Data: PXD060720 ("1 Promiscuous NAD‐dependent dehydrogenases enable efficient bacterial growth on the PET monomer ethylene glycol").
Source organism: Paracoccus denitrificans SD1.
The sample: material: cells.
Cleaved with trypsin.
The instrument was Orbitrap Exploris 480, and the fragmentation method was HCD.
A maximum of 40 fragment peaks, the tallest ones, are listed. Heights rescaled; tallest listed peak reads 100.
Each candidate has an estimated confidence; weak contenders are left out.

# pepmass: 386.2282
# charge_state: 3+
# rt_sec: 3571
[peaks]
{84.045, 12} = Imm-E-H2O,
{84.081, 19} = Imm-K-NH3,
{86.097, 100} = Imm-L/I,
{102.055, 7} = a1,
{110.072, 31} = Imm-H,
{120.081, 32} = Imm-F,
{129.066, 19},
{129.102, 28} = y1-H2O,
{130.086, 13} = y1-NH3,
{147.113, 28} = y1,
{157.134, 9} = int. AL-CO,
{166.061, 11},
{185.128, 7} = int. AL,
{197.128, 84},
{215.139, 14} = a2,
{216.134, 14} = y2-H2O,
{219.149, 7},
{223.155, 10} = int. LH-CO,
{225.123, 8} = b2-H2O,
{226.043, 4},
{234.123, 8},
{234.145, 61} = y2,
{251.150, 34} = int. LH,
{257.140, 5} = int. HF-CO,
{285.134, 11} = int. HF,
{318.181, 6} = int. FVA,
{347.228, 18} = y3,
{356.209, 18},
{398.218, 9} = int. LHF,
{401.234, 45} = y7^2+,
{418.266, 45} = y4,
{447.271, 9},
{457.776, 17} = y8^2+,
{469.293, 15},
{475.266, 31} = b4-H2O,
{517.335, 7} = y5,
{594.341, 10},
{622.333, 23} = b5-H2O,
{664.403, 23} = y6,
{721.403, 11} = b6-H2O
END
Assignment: EILHFVALSK (99%)
Modified residues: none
Calculated monoisotopic mass: 1155.6652 Da
Error: -2.1 ppm
Explained intensity: 79%
Bonds covered: 8 of 9
Species: Paracoccus denitrificans
Order not fixed by the main ion series: E1-I2